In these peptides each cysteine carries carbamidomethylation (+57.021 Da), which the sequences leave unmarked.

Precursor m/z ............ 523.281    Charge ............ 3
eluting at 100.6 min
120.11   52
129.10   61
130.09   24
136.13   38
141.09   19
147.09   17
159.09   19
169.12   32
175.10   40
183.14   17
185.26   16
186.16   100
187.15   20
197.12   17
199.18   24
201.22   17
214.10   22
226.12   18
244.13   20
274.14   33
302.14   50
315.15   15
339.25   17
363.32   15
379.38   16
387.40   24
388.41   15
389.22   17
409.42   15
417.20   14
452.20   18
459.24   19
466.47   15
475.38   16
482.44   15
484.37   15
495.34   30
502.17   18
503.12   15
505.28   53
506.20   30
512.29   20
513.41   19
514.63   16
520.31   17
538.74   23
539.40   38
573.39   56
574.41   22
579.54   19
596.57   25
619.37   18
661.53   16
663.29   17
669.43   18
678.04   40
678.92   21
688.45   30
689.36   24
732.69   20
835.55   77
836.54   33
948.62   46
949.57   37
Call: NVYDKLFDWLVR (prob. 99%)
Chemical formula: C75H110N18O19
Share of listed intensity explained: 40%
Bond coverage: 9 of 11
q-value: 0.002
Neutral mass: 1566.821 Da
Fragment ions:
- imm. F, 120.11
- imm. Y, 136.13
- imm. W, 159.09
- y1, 175.10
- a2, 186.16
- b2-NH3, 197.12
- b2, 214.10
- y2, 274.14
- y3, 387.40
- y4, 573.39
- y4 M+1, 574.41
- y9++, 596.57
- y10++, 678.04
- y5, 688.45
- y6, 835.55
- y6 M+1, 836.54
- y7, 948.62

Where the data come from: Sample from Toxoplasma gondii. The proteins underwent trypsin digestion. The measurements were made on Orbitrap Eclipse. Expect fragment mass errors of up to 0.5 m/z.